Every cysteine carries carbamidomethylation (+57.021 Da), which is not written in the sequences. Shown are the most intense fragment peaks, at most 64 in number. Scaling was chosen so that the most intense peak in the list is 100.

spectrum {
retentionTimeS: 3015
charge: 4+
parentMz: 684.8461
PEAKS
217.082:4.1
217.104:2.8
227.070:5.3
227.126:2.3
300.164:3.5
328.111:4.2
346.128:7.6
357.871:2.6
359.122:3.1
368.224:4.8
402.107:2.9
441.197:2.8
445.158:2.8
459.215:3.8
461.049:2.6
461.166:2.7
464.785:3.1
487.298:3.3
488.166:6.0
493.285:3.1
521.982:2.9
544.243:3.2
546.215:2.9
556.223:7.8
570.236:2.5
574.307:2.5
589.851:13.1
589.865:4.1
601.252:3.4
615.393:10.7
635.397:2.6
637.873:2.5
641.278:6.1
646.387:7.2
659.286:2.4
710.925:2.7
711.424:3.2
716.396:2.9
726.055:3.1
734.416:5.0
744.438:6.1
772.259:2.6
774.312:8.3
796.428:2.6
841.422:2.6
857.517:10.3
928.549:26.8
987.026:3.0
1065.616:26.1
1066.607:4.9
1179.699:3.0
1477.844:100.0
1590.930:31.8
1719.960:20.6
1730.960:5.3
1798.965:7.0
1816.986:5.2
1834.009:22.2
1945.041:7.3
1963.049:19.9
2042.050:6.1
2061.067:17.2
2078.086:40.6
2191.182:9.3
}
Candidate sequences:
  AEDETLDENELGEILHAIEKNVVR	0.99
Modifications: none
Elemental formula: C116H190N32O44
Calculated monoisotopic mass: 2735.3614 Da
Explained intensity: 74%
Bonds covered: 17 of 23
Organism: Escherichia coli
Measured neutral mass: 2735.355 Da
Matched peaks: 445.158 [b4], 464.785 [y8²⁺], 487.298 [y4], 493.285 [y13³⁺], 589.851 [y10²⁺], 615.393 [y5], 637.873 [y11-NH3²⁺], 641.278 [b6-H2O], 646.387 [y11²⁺], 659.286 [b6], 710.925 [y12²⁺], 711.424 [y12²⁺ iso1], 744.438 [y6], 774.312 [b7], 857.517 [y7], 928.549 [y8], 1065.616 [y9], 1477.844 [y13], 1590.930 [y14], 1719.960 [y15], 1816.986 [y16-NH3], 1834.009 [y16], 1945.041 [y17-H2O], 1963.049 [y17], 2061.067 [y18-NH3], 2078.086 [y18], 2191.182 [y19]

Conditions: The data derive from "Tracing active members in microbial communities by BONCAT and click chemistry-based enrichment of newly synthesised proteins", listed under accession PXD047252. The study's record names Saccharomyces cerevisiae and Escherichia coli str. K-12 substr. W3110. Ball-mill lysis, acetone or methanol/chloroform protein extraction, click-chemistry biotin tagging, enrichment on amino acid-blocked streptavidin beads with DTT elution, FASP tryptic digestion; nanoLC timsTOF Pro in PASEF mode. Sample conditions: extract: newly synthesised protein eluate (amino acid-blocked streptavidin beads). Protease: trypsin. The experiment used Bruker Daltonics timsTOF series as its mass spectrometer.